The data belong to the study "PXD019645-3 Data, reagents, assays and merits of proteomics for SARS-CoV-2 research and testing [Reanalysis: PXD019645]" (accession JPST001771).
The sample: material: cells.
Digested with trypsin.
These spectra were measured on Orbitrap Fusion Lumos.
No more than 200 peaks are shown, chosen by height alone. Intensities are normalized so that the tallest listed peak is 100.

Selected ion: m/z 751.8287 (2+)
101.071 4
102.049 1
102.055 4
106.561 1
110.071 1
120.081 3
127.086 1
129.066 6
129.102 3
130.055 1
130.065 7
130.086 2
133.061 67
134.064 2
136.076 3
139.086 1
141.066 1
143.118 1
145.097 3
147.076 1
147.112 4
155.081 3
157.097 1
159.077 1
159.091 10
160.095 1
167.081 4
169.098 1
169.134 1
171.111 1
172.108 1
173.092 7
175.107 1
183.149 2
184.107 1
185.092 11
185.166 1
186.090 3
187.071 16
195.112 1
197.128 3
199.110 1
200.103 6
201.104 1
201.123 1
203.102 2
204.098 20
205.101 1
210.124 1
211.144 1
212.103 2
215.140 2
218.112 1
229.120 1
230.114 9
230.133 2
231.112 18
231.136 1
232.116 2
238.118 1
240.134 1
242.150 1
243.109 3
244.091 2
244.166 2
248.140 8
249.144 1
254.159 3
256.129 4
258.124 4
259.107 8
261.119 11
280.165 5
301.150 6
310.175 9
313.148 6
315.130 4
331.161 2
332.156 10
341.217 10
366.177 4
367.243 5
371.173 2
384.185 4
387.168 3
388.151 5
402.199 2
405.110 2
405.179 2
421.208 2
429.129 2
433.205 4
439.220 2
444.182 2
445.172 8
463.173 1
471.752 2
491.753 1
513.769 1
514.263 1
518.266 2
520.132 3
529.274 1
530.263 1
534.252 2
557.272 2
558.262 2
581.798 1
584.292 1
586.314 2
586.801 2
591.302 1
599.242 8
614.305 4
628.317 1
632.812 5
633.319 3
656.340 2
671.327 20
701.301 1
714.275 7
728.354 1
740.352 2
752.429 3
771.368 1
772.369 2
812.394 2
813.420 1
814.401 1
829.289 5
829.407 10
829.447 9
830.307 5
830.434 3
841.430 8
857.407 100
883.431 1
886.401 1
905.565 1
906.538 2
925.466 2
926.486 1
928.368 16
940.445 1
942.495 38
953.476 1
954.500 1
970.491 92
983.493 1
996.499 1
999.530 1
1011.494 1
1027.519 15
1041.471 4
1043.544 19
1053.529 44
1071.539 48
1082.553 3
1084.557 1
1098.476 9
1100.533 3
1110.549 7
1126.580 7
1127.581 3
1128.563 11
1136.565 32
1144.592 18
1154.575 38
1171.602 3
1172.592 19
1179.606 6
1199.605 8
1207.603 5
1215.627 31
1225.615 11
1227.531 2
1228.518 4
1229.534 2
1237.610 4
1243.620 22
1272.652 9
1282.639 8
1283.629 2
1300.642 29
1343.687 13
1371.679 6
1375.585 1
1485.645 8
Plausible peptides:
- QFEGLVDDC[+57.0215]EYK | fairly high, 90%
Modified residues: carbamidomethylation on C9; Mass error: +2.2 ppm; Matched intensity: 10%; Bond coverage: 8 of 11; Stretches of unproven order: Q1-F2, G4-L5, V6-D7
Assigned peaks:
| m/z | ion |
|---|---|
| 101.07 | a_1+ |
| 102.06 | Imm-E |
| 120.08 | Imm-F |
| 129.10 | y_1-H2O+ |
| 130.09 | y_1-NH3+ |
| 136.08 | Imm-Y |
| 147.11 | y_1+ |
| 248.14 | a_2+ |
| 249.14 | a_2+ isotope |
| 258.12 | b_2-H2O+ |
| 259.11 | b_2-NH3+ |
| 310.18 | y_2+ |
| 387.17 | b_3-H2O+ |
| 388.15 | b_3-NH3+ |
| 405.18 | b_3+ |
| 421.21 | y_3-H2O+ |
| 439.22 | y_3+ |
| 444.18 | b_4-H2O+ |
| 445.17 | b_4-NH3+ |
| 557.27 | b_5-H2O+ |
| 599.24 | y_4+ |
| 656.34 | b_6-H2O+ |
| 714.28 | y_5+ |
| 771.37 | b_7-H2O+ |
| 886.40 | b_8-H2O+ |
| 928.37 | y_7+ |
| 1098.48 | y_9+ |
| 1227.53 | y_10+ |